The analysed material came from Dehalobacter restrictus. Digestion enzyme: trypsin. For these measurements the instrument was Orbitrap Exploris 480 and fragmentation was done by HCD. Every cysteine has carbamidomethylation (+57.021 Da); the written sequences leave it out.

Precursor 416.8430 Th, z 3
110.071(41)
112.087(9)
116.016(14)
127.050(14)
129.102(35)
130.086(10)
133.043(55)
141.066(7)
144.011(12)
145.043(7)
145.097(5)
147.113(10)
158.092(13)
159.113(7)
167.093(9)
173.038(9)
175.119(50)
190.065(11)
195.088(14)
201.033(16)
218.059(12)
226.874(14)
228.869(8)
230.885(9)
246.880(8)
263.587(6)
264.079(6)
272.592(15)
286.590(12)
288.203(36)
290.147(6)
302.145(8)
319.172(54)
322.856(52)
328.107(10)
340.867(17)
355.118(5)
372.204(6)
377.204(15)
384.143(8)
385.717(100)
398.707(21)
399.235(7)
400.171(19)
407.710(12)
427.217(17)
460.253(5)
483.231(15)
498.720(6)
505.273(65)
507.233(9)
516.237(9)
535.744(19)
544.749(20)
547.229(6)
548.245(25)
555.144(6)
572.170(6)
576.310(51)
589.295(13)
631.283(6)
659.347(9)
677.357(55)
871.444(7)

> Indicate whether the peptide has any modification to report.
None.

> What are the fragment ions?
Imm-H 110.071, Imm-R-NH3 112.087, a1 133.043, y1-NH3 158.092, internal GH-CO 167.093, y1 175.119, a2 190.065, internal GH 195.088, b2 218.059, b5^2+ 286.590, y3-NH3 302.145, y3 319.172, b6-H2O^2+ 328.107, internal CGH 355.118, y8-H2O^2+ 398.707, y8^2+ 407.710, y9-H2O^2+ 427.217, y5 505.273, y10-H2O^2+ 507.233, y10^2+ 516.237, y11-H2O^2+ 535.744, y11^2+ 544.749, b5 572.170, y6 576.310, y7-H2O 659.347, y7 677.357, y9 871.444

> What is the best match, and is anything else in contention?
CGCGHTASVGSR, probability 90%

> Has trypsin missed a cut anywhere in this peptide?
It has none.

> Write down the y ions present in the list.
y1, y3, y5, y6, y7, y8, y9, y10 and y11.

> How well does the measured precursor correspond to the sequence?
The expected m/z is 416.8451, making the error -5.1 ppm.

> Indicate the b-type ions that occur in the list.
b2 and b5.